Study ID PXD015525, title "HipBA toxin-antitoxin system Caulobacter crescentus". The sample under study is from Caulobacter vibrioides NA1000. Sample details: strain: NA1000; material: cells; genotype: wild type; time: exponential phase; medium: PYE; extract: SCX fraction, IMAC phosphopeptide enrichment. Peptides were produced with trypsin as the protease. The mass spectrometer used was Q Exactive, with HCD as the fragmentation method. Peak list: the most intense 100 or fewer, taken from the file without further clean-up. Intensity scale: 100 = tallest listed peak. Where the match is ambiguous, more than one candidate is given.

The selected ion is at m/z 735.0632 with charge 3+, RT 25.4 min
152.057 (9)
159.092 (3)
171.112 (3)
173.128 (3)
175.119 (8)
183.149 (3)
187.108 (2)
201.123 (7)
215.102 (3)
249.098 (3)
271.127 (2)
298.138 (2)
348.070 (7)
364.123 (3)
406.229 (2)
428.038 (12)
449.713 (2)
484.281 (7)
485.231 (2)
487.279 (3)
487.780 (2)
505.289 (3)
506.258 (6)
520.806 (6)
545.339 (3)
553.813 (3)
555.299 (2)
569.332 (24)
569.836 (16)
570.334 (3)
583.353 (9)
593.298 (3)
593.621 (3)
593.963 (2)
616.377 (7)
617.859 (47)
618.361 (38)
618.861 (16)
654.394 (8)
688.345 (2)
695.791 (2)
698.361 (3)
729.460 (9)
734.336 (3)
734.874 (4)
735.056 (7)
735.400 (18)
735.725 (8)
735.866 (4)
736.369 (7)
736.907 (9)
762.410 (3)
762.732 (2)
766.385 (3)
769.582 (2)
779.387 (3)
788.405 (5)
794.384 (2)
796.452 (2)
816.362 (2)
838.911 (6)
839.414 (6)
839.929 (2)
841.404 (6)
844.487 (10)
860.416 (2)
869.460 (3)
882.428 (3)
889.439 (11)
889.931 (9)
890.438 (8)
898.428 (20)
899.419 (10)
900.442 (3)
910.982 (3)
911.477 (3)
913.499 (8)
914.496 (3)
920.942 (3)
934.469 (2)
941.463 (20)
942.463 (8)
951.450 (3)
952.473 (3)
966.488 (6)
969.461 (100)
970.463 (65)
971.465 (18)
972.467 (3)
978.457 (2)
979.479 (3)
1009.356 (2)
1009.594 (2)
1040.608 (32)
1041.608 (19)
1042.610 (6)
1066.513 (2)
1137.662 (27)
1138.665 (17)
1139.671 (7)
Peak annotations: 171.112 int LG, 187.108 int VD-CO, 215.102 int VD, 271.127 b2, 449.713 b8++, 485.231 b9++, 506.258 int PPPVD, 520.806 y9++, 545.339 y4, 569.332 y10++, 569.836 y10++ 13C, 570.334 y10++ 13C2, 616.377 y5, 617.859 y11++, 618.361 y11++ 13C, 618.861 y11++ 13C2, 729.460 y6, 735.056 prec+++, 841.404 b7, 844.487 y7, 898.428 b8, 941.463 a9, 942.463 a9 13C, 951.450 b9-H2O, 969.461 b9, 970.463 b9 13C, 971.465 b9 13C2, 972.467 b9 13C3, 1040.608 y9, 1041.608 y9 13C, 1042.610 y9 13C2, 1066.513 b10, 1137.662 y10, 1138.665 y10 13C, 1139.671 y10 13C2
Likeliest peptide: (fo)-EILGREDGAPPPVDLALERK
Probability correct: 80%